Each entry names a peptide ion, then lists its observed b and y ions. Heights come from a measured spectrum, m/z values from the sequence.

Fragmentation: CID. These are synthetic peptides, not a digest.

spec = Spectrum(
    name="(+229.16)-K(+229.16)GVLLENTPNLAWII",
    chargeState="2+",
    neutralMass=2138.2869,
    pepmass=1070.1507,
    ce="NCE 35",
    mz_values=np.array([587.428, 606.889, 644.450, 657.413, 729.429, 743.518, 762.961, 819.503, 826.482, 855.022, 856.602, 927.530, 948.061, 969.686, 1004.603, 1041.573, 1098.729, 1212.772, 1313.819, 1524.915, 1637.999, 1709.036]),
    intensity_values=np.array([2, 2, 1, 7, 4, 2, 14, 26, 4, 100, 8, 1, 78, 7, 58, 1, 4, 5, 13, 1, 1, 3]),
    ann=["b1", "b7²⁺", "b2", "b8²⁺", "y6", "b3", "b10²⁺", "b11²⁺", "y7", "b12²⁺", "b4", "y8", "b13²⁺", "b5", "b14²⁺", "y9", "b6", "b7", "b8", "b10", "b11", "b12"]
)

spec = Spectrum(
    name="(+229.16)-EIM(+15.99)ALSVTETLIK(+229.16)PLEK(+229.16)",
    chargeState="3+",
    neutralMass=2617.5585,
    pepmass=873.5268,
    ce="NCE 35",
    mz_values=np.array([359.213, 376.276, 472.297, 505.318, 536.860, 593.402, 619.332, 649.944, 700.468, 715.455, 764.989, 803.453, 815.513, 865.047, 908.563, 952.563, 989.554, 1001.089, 1072.713, 1074.142, 1090.602, 1122.152, 1130.684, 1185.797]),
    intensity_values=np.array([9, 45, 18, 9, 18, 9, 9, 9, 18, 100, 18, 9, 18, 9, 18, 100, 9, 18, 36, 18, 9, 18, 18, 18]),
    ann=["b1", "y1", "b2", "y2", "y5²⁺", "y6²⁺", "b3", "y7²⁺", "y8²⁺", "y4", "y9²⁺", "b5", "y10²⁺", "y11²⁺", "y12²⁺", "b13²⁺", "b7", "b14²⁺", "y5", "y15²⁺", "b8", "b16²⁺", "y16²⁺", "y6"]
)

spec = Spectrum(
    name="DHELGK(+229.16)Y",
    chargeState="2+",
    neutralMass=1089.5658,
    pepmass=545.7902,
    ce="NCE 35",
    mz_values=np.array([182.081, 248.114, 253.093, 355.226, 382.136, 455.253, 488.277, 495.220, 539.339, 552.241, 596.361, 709.445, 838.487, 909.499]),
    intensity_values=np.array([9, 7, 26, 2, 29, 100, 28, 23, 13, 3, 35, 29, 28, 6]),
    ann=["y1", "b4²⁺", "b2", "y4²⁺", "b3", "b6²⁺", "y6²⁺", "b4", "y2", "b5", "y3", "y4", "y5", "b6"]
)

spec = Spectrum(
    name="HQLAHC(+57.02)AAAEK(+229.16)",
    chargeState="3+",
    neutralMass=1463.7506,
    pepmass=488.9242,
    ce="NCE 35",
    mz_values=np.array([266.125, 288.681, 294.156, 324.200, 359.718, 374.171, 376.276, 379.209, 409.690, 439.734, 445.208, 450.246, 480.727, 505.318, 508.263, 543.782, 545.248, 576.355, 587.305, 600.324, 647.393, 664.353, 718.430, 747.336, 818.373, 878.460]),
    intensity_values=np.array([6, 2, 5, 2, 10, 42, 34, 4, 75, 10, 100, 12, 46, 48, 7, 4, 35, 60, 20, 28, 51, 24, 18, 1, 3, 3]),
    ann=["b2", "y3²⁺", "b5²⁺", "y4²⁺", "y5²⁺", "b6²⁺", "y1", "b3", "b7²⁺", "y6²⁺", "b8²⁺", "b4", "b9²⁺", "y2", "y7²⁺", "y8²⁺", "b10²⁺", "y3", "b5", "y9²⁺", "y4", "y10²⁺", "y5", "b6", "b7", "y6"]
)

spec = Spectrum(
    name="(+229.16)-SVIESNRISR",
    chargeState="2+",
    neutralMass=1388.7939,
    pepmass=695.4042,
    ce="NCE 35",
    mz_values=np.array([317.202, 375.235, 416.271, 508.290, 529.355, 531.336, 537.307, 564.832, 608.348, 645.379, 658.397, 732.411, 745.429, 859.472, 861.454, 974.538, 1015.573, 1073.606, 1128.657, 1215.689]),
    intensity_values=np.array([11, 17, 17, 22, 28, 11, 11, 11, 44, 6, 100, 78, 6, 11, 11, 17, 17, 11, 11, 33]),
    ann=["b1", "y3", "b2", "b7²⁺", "b3", "y4", "y9²⁺", "b8²⁺", "b9²⁺", "y5", "b4", "y6", "b5", "b6", "y7", "y8", "b7", "y9", "b8", "b9"]
)

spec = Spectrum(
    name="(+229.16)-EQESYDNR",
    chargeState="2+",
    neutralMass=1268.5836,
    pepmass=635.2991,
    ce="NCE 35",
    mz_values=np.array([289.162, 359.213, 487.271, 567.252, 616.314, 654.284, 703.346, 783.327, 866.409, 911.385, 981.436, 1095.479]),
    intensity_values=np.array([57, 4, 3, 2, 15, 9, 4, 1, 4, 4, 100, 4]),
    ann=["y2", "b1", "b2", "y4", "b3", "y5", "b4", "y6", "b5", "y7", "b6", "b7"]
)

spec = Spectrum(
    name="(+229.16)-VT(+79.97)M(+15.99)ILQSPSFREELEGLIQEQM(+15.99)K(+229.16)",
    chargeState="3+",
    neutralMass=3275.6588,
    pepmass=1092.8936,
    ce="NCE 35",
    mz_values=np.array([376.276, 510.253, 651.370, 660.855, 717.397, 770.372, 780.412, 781.919, 793.404, 846.440, 857.925, 883.456, 908.471, 922.447, 924.490, 978.989, 1011.515, 1021.555, 1041.541, 1043.510, 1072.021, 1128.563, 1133.583, 1134.639, 1185.105, 1191.661, 1197.612, 1249.134, 1254.154, 1282.632, 1310.696, 1313.656, 1320.703, 1377.685, 1384.214, 1433.787, 1451.203, 1562.830, 1585.801]),
    intensity_values=np.array([4, 3, 2, 1, 1, 3, 2, 2, 3, 2, 1, 3, 5, 3, 2, 3, 11, 5, 4, 24, 100, 6, 6, 2, 3, 5, 4, 2, 5, 1, 3, 3, 8, 2, 12, 3, 2, 1, 2]),
    ann=["y1", "b2", "y3", "y9²⁺", "y10²⁺", "b4", "y4", "y11²⁺", "b11²⁺", "y12²⁺", "b12²⁺", "b5", "y5", "b13²⁺", "y13²⁺", "b14²⁺", "b6", "y6", "y15²⁺", "b15²⁺", "b16²⁺", "b17²⁺", "y17²⁺", "y7", "b18²⁺", "y8", "y18²⁺", "b19²⁺", "y19²⁺", "b9", "y20²⁺", "b20²⁺", "y9", "b21²⁺", "y21²⁺", "y10", "b22²⁺", "y11", "b11"]
)

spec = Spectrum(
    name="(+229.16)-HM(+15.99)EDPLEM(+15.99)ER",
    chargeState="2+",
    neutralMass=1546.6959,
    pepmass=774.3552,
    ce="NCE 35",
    mz_values=np.array([367.229, 451.197, 514.265, 549.260, 580.240, 622.778, 643.307, 687.299, 693.324, 758.334, 790.376, 905.403, 968.471, 1034.446, 1097.513, 1181.481, 1373.591]),
    intensity_values=np.array([4, 5, 2, 1, 2, 1, 7, 1, 3, 100, 99, 5, 2, 3, 7, 4, 4]),
    ann=["b1", "y3", "b2", "b7²⁺", "y4", "b8²⁺", "b3", "b9²⁺", "y5", "b4", "y6", "y7", "b6", "y8", "b7", "y9", "b9"]
)

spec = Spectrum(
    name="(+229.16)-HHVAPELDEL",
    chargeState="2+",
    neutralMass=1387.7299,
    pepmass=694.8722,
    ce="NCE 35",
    mz_values=np.array([367.229, 386.227, 450.748, 489.255, 504.288, 507.290, 564.804, 603.356, 618.298, 629.325, 674.394, 715.351, 771.446, 786.388, 885.456, 900.489, 1013.573, 1022.515, 1128.600]),
    intensity_values=np.array([7, 2, 11, 4, 13, 18, 64, 48, 2, 83, 100, 49, 2, 28, 2, 8, 4, 5, 3]),
    ann=["b1", "b5²⁺", "b6²⁺", "y4", "b2", "b7²⁺", "b8²⁺", "b3", "y5", "b9²⁺", "b4", "y6", "b5", "y7", "y8", "b6", "b7", "y9", "b8"]
)

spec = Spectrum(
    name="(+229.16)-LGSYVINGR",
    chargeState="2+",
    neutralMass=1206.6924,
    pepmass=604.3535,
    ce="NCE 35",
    mz_values=np.array([175.119, 230.137, 232.140, 343.254, 346.183, 400.276, 404.719, 433.230, 459.267, 487.308, 558.336, 650.371, 721.399, 749.440, 808.431, 862.524, 865.453, 976.567, 1033.588]),
    intensity_values=np.array([10, 55, 4, 30, 8, 15, 3, 1, 19, 14, 19, 38, 23, 95, 22, 62, 100, 30, 35]),
    ann=["y1", "y4²⁺", "y2", "b1", "y3", "b2", "y7²⁺", "y8²⁺", "y4", "b3", "y5", "b4", "y6", "b5", "y7", "b6", "y8", "b7", "b8"]
)

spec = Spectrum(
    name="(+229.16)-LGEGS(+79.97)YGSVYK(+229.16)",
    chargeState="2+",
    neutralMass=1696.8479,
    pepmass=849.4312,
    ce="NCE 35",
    mz_values=np.array([343.254, 376.276, 400.276, 473.266, 529.318, 539.339, 556.765, 585.276, 586.340, 638.407, 678.308, 725.440, 753.338, 782.461, 916.401, 945.524, 973.423, 1060.455, 1112.523, 1159.523, 1169.544, 1298.587, 1322.587, 1355.608]),
    intensity_values=np.array([35, 83, 18, 24, 42, 52, 3, 11, 36, 39, 12, 44, 6, 55, 11, 100, 11, 3, 8, 14, 17, 5, 44, 18]),
    ann=["b1", "y1", "b2", "y6²⁺", "b3", "y2", "y7²⁺", "y8²⁺", "b4", "y3", "y10²⁺", "y4", "b5", "y5", "b6", "y6", "b7", "b8", "y7", "b9", "y8", "y9", "b10", "y10"]
)

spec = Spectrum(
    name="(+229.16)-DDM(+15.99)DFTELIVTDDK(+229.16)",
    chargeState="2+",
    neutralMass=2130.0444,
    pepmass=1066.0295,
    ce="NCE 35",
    mz_values=np.array([345.197, 376.276, 460.224, 491.303, 516.811, 606.330, 607.260, 631.856, 705.390, 707.377, 722.286, 762.903, 806.446, 836.421, 869.355, 893.935, 919.530, 970.403, 1032.614, 1099.445, 1161.656, 1212.529, 1262.704, 1325.613, 1409.773, 1424.682, 1524.799, 1525.729, 1640.756, 1671.835, 1755.783, 1786.862]),
    intensity_values=np.array([14, 93, 60, 78, 1, 21, 7, 2, 3, 68, 52, 2, 88, 4, 11, 2, 51, 8, 49, 25, 26, 35, 44, 50, 100, 29, 9, 11, 34, 20, 44, 7]),
    ann=["b1", "y1", "b2", "y2", "y7²⁺", "y3", "b3", "y9²⁺", "y10²⁺", "y4", "b4", "y11²⁺", "y5", "y12²⁺", "b5", "y13²⁺", "y6", "b6", "y7", "b7", "y8", "b8", "y9", "b9", "y10", "b10", "y11", "b11", "b12", "y12", "b13", "y13"]
)

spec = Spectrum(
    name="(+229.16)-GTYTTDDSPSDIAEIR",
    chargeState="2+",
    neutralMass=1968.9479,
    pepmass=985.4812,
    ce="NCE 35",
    mz_values=np.array([287.192, 288.203, 388.239, 417.246, 488.283, 551.303, 601.367, 609.286, 652.350, 710.334, 716.394, 753.398, 791.865, 803.426, 868.425, 900.479, 987.511, 1070.484, 1102.537, 1167.537, 1217.564, 1254.569, 1318.612, 1369.596, 1419.660, 1482.680, 1553.717, 1582.723, 1682.759, 1683.771, 1795.844]),
    intensity_values=np.array([2, 13, 11, 1, 5, 20, 100, 2, 20, 2, 5, 13, 1, 4, 99, 18, 8, 25, 58, 1, 8, 3, 11, 69, 12, 9, 5, 9, 22, 23, 8]),
    ann=["b1", "y2", "b2", "y3", "y4", "b3", "y5", "y11²⁺", "b4", "y13²⁺", "y6", "b5", "y14²⁺", "y7", "b6", "y8", "y9", "b8", "y10", "b9", "y11", "b10", "y12", "b11", "y13", "b12", "b13", "y14", "b14", "y15", "b15"]
)

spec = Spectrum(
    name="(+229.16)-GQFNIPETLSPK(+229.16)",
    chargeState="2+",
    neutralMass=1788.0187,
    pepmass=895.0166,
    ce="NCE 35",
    mz_values=np.array([287.192, 376.276, 415.250, 473.328, 500.797, 557.339, 560.361, 562.319, 614.361, 673.445, 676.362, 774.492, 789.446, 886.498, 1000.588, 1015.541, 1113.672, 1116.589, 1227.715, 1229.673, 1316.705, 1374.783, 1413.758]),
    intensity_values=np.array([1, 13, 6, 51, 2, 2, 17, 4, 1, 7, 51, 8, 70, 19, 100, 8, 8, 5, 5, 7, 21, 2, 3]),
    ann=["b1", "y1", "b2", "y2", "y7²⁺", "y8²⁺", "y3", "b3", "y9²⁺", "y4", "b4", "y5", "b5", "b6", "y7", "b7", "y8", "b8", "y9", "b9", "b10", "y10", "b11"]
)